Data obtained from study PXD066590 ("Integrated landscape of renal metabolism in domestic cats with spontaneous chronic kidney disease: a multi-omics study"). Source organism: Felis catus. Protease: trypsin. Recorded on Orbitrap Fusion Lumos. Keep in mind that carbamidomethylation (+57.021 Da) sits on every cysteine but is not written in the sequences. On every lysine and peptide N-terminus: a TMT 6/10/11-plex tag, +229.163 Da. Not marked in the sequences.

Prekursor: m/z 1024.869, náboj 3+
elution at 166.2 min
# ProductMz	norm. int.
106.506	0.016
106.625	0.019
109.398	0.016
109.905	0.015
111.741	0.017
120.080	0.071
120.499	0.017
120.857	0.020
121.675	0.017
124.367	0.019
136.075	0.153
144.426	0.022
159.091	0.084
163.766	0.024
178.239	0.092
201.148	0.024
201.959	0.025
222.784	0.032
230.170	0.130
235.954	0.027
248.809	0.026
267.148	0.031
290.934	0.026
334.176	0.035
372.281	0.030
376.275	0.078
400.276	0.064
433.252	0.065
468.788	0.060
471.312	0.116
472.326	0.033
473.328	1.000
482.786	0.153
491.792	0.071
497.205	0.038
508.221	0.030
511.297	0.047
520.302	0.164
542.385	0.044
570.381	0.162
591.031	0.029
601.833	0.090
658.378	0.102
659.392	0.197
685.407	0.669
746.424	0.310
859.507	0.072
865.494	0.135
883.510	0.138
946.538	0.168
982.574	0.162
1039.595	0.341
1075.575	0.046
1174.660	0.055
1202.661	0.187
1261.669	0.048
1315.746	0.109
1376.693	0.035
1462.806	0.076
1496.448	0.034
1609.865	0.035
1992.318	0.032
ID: GIAVDPTVGYLFFSDWESLSGEPK (99%)
PTMs: only the fixed ones
Molecular formula: C138[13C]8H216N28[15N]2O42
Bonds covered: 20 of 23
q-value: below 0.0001
Source protein: EGF-like domain-containing protein (LRP2, A0ABI8A380)
Stretches of unproven order: G1-I2, P6-T7, G21-E22
Matched peaks: y2 473.328 | b5 685.407 | b9 1039.595 | y5 746.424 | y4 659.392 | b10 1202.661 | y7 946.538 | b4 570.381 | b8 982.574 | imm Y 136.075 | b7 883.510 | b7-18 865.494 | intact tag 230.170 | b3 471.312 | b11 1315.746 | imm W 159.091 | y1 376.275 | b12 1462.806 | y6 859.507 | imm F 120.080 | b2 400.276 | a10 1174.660 | y9 1261.669 | y8 1075.575 | a4 542.385 | FFSD internal 497.205 | y10 1376.693 | GYL internal 334.176 | b13 1609.865 | a2 372.281